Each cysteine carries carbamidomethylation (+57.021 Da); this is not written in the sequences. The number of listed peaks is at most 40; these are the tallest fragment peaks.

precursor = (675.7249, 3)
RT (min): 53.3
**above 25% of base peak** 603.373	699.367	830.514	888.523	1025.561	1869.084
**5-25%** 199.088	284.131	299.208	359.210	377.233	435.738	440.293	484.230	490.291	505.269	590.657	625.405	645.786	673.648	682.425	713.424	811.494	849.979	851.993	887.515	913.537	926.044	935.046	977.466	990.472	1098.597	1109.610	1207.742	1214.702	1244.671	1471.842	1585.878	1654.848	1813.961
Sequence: GVGLINKVEDIGNILIETK - confident, 99%
Chemical formula: C90H157N23O29; Mass error: +0.5 ppm; Share of listed intensity explained: 54%; Neutral mass: 2024.153 Da; Order not shown by the fragments: G1-V2, G3-L4, E9-D10, N13-I14, I16-K19
Labelled peaks:
- b5, 440.293
- y4, 490.291
- y5, 603.373
- b7, 682.425
- y7, 830.514
- y15(2+), 849.979
- y8, 887.515
- y17-18(2+), 926.044
- y17(2+), 935.046
- b10, 1025.561
- y10-17, 1098.597
- y11, 1244.671
- y13, 1471.842
- y14, 1585.878
- y17, 1869.084

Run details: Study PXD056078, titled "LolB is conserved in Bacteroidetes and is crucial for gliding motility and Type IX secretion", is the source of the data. This one is from Flavobacterium johnsoniae. The proteins underwent trypsin digestion. Run on timsTOF Pro.